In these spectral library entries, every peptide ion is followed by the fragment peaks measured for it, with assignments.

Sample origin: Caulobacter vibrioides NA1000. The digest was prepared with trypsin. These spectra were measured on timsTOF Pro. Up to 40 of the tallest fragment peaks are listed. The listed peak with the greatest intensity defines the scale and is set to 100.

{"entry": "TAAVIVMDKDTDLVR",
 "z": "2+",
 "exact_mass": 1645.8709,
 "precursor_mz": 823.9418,
 "data": [[244.130,10,"b3"],[315.203,4,"a4"],[343.197,6,"b4"],[355.232,1,"internal AAVI"],[385.248,1],[387.270,4,"y3"],[438.274,1,"b5-H2O"],[442.270,2],[456.280,7,"b5"],[555.351,4,"b6"],[558.291,1],[603.345,5,"y5"],[686.390,1,"b7"],[701.865,3],[718.371,4,"y6"],[801.415,2,"b8"],[814.941,2,"precursor-H2O 2+"],[846.471,4,"y7"],[961.498,6,"y8"],[1044.522,1,"b10"],[1045.541,1],[1092.536,9,"y9"],[1191.602,18,"y10"],[1304.661,3],[1304.684,11,"y11"],[1403.764,4,"y12"],[1474.786,6,"y13"],[1603.842,2],[1646.875,100,"precursor"],[1649.885,11],[1651.858,2]]}
Conf.: very high

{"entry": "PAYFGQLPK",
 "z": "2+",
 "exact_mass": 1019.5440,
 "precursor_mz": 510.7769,
 "data": [[244.156,27],[244.164,42,"y2"],[311.138,10,"internal YF"],[332.155,65,"b3"],[333.139,7],[333.154,41,"internal FGQ"],[357.249,18,"y3"],[385.190,7],[401.216,6],[418.245,9],[446.243,21],[447.233,7],[451.237,7],[467.296,8,"y4-H2O"],[469.227,12],[479.225,11,"b4"],[496.222,12],[522.236,8],[536.251,13,"b5"],[542.328,52,"y5"],[553.279,23],[563.289,12],[567.253,16],[569.319,11],[581.303,12],[592.283,13],[609.306,26],[618.282,8],[621.336,20],[636.311,6,"a6"],[647.280,7,"b6-NH3"],[664.309,39,"b6"],[680.341,19],[689.397,82,"y6"],[732.367,6],[777.394,14,"b7"],[837.413,10],[852.460,100,"y7"],[923.499,71,"y8"],[1020.551,64,"precursor"]]}
Conf.: very high

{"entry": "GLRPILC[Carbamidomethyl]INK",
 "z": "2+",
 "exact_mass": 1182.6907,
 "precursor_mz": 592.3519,
 "data": [[261.154,3,"y2"],[327.215,3,"b3"],[374.238,2,"y3"],[509.357,2,"a5"],[534.270,2,"y4"],[537.349,4,"b5"],[583.841,3,"precursor-NH3 2+"],[622.442,2,"a6"],[650.435,14,"b6"],[719.456,4],[782.467,2,"a7"],[810.465,13,"b7"],[857.492,3,"y7"],[895.553,7,"a8"],[923.548,8,"b8"],[924.523,2],[996.551,2],[1037.582,7,"b9"],[1054.607,2],[1166.671,5],[1183.698,100,"precursor"]]}
Conf.: very high

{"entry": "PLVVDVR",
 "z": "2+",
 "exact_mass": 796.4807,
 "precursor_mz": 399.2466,
 "data": [[211.145,2,"b2"],[215.158,1],[240.134,2],[257.162,6,"y2-NH3"],[274.186,100,"y2"],[286.173,1],[310.214,4,"b3"],[314.168,9],[314.177,5],[328.192,1],[354.176,2],[356.222,2],[372.185,9,"y3-NH3"],[385.241,2],[389.213,9,"y3"],[390.232,3],[413.241,1,"internal VVDV"],[425.232,1],[427.258,2,"internal LVVD"],[471.262,5,"y4-NH3"],[472.253,2],[482.238,1],[488.283,29,"y4"],[524.311,3,"b5"],[538.337,1],[569.334,4,"y5-H2O"],[587.350,94,"y5"],[666.405,2],[683.413,2,"y6-NH3"],[685.411,1],[700.435,59,"y6"],[710.413,1]]}
Conf.: very high